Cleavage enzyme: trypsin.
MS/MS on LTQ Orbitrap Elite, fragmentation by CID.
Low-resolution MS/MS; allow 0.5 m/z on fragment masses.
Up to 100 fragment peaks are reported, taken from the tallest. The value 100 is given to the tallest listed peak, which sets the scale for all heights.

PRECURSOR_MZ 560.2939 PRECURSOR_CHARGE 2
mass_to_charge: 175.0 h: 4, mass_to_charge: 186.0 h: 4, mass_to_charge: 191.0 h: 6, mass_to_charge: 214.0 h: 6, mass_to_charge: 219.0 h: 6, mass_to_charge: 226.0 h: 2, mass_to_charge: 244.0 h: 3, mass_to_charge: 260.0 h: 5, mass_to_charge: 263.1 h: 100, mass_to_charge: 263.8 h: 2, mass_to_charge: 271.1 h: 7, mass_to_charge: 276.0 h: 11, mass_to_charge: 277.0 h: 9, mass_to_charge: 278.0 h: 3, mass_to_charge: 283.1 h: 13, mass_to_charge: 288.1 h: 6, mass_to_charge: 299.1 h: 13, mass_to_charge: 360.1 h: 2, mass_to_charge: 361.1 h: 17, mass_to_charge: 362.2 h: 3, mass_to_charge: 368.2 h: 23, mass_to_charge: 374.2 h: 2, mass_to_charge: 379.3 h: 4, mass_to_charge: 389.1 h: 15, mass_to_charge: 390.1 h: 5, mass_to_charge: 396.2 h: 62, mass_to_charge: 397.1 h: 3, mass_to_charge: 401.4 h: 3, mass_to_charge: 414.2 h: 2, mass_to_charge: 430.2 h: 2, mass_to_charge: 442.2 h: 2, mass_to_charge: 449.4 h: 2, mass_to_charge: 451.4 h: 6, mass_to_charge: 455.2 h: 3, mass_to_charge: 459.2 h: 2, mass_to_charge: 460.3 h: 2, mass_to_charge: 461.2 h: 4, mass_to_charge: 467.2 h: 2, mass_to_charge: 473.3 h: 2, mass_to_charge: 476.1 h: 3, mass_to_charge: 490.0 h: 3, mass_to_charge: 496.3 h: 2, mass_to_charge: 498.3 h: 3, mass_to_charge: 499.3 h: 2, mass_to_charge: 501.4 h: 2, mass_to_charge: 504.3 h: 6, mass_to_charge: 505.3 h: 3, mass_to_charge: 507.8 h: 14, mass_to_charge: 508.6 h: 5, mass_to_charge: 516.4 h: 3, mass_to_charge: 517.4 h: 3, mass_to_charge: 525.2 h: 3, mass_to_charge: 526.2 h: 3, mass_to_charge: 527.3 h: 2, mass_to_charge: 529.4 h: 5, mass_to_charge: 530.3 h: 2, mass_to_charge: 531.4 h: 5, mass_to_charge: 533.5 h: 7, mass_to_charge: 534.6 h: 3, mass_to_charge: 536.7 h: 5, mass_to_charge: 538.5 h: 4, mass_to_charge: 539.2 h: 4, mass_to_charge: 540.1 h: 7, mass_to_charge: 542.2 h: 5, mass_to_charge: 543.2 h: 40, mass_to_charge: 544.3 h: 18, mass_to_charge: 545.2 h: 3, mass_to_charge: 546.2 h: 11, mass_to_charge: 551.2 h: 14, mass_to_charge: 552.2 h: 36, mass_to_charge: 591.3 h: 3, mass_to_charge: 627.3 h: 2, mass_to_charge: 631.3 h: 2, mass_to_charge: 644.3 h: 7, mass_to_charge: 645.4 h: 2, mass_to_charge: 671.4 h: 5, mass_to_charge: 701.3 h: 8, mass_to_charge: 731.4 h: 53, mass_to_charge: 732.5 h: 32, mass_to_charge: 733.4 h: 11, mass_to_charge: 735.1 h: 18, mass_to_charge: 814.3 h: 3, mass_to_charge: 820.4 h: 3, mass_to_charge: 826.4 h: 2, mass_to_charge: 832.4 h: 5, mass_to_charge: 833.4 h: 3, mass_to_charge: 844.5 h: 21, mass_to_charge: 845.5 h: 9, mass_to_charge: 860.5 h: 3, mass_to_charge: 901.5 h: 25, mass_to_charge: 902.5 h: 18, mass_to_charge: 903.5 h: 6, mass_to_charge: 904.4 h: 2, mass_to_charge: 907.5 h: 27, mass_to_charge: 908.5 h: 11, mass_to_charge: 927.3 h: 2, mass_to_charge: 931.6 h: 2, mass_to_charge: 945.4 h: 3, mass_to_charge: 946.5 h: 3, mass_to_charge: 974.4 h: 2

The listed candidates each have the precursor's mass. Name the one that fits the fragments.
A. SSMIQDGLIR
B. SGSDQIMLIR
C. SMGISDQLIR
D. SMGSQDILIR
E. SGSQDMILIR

Chosen: C (SMGISDQLIR).

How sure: high, 99%
Explained peaks:
y_2 288.1
y_3 401.4
y_4 529.4
y_5 644.3
y_6 731.4
y_7 844.5
y_8 901.5
b_2 219.0
b_3 276.0
b_4 389.1
b_6 591.3
b_8 832.4
b_9 945.4
y_5-NH3 627.3
y_9-H2O++ 507.8
b_7-H2O 701.3
b_8-H2O 814.3
a_2 191.0
a_4 361.1
parent-H2O++ 551.2
parent-NH3++ 552.2
b_4 isotope 390.1
y_5 isotope 645.4
y_6 isotope 732.5
y_7 isotope 845.5
y_8 isotope 902.5